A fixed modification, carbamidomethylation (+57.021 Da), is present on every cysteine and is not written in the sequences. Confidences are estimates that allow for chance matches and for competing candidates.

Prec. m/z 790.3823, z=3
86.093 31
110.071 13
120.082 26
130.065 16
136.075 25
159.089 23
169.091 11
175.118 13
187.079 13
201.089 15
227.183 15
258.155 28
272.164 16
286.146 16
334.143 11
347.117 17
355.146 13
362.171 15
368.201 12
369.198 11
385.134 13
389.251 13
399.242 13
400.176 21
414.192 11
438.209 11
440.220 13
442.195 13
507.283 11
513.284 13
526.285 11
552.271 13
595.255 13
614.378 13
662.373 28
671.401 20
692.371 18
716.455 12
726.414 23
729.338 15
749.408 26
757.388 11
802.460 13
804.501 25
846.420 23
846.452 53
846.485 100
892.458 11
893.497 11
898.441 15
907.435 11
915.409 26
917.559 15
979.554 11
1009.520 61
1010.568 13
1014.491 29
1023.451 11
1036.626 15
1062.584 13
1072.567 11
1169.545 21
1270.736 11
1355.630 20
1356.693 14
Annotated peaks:
175.12,y1 +R
389.25,y3 +TL
662.37,y6 +TTA
749.41,y7 +S
846.45,y8 +P
1009.52,y9 +Y
1169.55,y10 +C
1355.63,y11 +W
729.34,b7
915.41,b8 +W
1014.49,b9 +V
272.16,y5-H2O++
400.18,internal-NGEV
86.09,imm L/I
136.08,imm Y
159.09,imm W
Rank 1: DTNGEVLWVWCYPSTTATLR (prob. 90%)
PTMs: only the fixed ones; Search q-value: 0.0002; Neutral mass: 2368.125 Da

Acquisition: Species sampled: Homo sapiens. Deep one-shot shotgun proteome profiling of an adult human dermal fibroblast cell line using a two-meter monolithic silica C18 capillary column without prefractionation. Triplicate measurements were merged to build a customised protein database for a project on iPS cells. The proteins were cleaved with trypsin. The peptides were measured on TripleTOF 5600.